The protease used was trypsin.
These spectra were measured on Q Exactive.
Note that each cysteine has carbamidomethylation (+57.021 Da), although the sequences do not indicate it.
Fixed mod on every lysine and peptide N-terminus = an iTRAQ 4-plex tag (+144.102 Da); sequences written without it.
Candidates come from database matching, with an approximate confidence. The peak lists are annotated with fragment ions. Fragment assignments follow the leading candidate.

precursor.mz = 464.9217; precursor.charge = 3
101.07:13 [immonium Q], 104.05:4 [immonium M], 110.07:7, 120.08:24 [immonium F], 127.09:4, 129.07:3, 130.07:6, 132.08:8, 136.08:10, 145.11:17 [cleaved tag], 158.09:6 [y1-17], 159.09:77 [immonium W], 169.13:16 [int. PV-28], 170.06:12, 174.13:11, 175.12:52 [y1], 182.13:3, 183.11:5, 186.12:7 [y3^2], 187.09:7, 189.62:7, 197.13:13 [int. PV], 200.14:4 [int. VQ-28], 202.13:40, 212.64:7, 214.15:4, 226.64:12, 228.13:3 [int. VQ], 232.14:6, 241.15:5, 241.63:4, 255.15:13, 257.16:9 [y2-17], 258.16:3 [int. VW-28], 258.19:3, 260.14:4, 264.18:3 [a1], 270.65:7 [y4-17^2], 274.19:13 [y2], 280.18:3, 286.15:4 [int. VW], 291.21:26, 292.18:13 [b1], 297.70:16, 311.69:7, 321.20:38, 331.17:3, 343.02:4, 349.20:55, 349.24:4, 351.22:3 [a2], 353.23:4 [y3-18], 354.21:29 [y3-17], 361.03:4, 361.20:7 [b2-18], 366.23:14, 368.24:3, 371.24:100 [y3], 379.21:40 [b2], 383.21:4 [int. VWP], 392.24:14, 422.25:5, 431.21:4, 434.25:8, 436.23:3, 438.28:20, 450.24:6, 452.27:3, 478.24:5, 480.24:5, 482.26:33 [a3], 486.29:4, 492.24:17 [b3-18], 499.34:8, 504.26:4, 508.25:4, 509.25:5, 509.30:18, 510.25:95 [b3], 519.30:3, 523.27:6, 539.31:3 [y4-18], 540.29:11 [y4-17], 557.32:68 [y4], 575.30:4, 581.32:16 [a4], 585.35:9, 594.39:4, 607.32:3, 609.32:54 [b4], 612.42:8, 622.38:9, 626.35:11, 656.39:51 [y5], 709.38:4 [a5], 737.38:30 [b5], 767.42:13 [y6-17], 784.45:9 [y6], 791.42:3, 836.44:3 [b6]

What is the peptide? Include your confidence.
1) FSMVQVWPVR (confidence 0.99)